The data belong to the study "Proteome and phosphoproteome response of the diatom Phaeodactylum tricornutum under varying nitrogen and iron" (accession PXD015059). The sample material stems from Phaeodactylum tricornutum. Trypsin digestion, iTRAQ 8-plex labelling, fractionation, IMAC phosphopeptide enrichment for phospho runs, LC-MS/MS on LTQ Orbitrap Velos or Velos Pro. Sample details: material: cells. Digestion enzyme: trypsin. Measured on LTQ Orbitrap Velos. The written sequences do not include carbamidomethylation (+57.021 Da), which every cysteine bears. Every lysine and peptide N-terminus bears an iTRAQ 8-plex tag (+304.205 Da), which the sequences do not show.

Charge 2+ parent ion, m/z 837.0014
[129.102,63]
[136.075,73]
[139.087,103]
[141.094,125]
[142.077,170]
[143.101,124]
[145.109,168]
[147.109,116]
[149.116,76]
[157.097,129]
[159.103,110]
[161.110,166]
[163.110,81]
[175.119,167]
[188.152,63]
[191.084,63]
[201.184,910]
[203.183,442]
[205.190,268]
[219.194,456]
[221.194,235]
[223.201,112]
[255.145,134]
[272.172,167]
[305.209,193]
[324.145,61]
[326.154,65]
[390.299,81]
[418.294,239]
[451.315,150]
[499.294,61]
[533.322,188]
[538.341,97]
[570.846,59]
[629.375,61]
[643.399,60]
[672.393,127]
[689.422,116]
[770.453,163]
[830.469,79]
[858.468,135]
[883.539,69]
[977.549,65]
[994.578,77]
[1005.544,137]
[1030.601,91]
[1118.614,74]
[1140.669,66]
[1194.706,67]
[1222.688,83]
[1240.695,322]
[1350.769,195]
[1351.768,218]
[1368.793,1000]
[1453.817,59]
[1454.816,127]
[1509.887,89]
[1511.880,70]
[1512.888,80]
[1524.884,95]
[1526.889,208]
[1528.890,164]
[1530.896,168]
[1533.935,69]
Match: IDRWFLSK - very strong, 98%
Calculated monoisotopic mass: 1671.9922 Da
Bond coverage: 5 of 7
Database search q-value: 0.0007
Stretches of unproven order: W4-L6
Ion assignments: 418.294 [b1]; 305.209 [tag ion]; 533.322 [b2]; 451.315 [y1]; 1005.544 [b5-NH3]; 858.468 [b4-NH3]; 672.393 [b3-NH3]; 689.422 [b3]; 538.341 [y2]; 1222.688 [b7]; 390.299 [a1]; 1118.614 [b6-NH3]; 1140.669 [y6]; 570.846 [y6^2+]